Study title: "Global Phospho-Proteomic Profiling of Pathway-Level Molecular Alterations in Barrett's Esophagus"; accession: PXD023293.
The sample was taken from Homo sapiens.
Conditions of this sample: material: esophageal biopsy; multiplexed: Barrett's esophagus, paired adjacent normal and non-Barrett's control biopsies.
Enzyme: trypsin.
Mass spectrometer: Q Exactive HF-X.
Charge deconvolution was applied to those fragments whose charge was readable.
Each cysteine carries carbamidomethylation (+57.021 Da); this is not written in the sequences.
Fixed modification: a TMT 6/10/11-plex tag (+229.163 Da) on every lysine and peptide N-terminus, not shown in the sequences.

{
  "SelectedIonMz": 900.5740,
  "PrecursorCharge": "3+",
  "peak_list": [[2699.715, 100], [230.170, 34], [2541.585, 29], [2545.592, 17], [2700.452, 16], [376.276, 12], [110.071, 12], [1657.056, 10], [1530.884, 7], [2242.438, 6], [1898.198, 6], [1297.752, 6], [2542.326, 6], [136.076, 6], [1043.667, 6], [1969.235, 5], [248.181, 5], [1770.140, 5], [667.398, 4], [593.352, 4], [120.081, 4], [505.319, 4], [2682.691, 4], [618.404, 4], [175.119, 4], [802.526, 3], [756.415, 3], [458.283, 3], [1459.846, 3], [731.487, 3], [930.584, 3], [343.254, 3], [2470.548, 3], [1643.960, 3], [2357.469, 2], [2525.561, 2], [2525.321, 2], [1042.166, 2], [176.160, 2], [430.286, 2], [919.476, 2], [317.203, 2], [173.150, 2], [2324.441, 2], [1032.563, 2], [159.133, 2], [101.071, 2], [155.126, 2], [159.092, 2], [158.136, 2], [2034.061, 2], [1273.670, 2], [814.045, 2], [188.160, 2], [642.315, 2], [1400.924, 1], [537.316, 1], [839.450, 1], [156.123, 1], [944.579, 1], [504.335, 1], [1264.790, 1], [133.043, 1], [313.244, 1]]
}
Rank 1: LDEKELLKLQALLEK
How sure: 99%
Competing matches: n/a
Mods: only the fixed ones
Monoisotopic mass: 2698.7020 Da
Explained intensity: 56%
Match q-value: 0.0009
Species: Homo sapiens
Precursor neutral mass: 2698.700 Da
Stretches of unproven order: E3-K4
Interpreted peaks: 376.276 y1 | 505.319 y2 | 618.404 y3 | 731.487 y4 | 802.526 y5 | 930.584 y6 | 1043.667 y7 | 1400.924 y8 | 814.045 y10++ | 2242.438 y13 | 2357.469 y14 | 343.254 b1 | 458.283 b2 | 944.579 b4 | 537.316 b5++ | 1657.056 b8 | 1770.140 b9 | 1898.198 b10 | 1969.235 b11 | 2324.441 b14 | 430.286 a2 | 2699.715 parent | 101.071 imm(Q) | 230.170 cleaved tag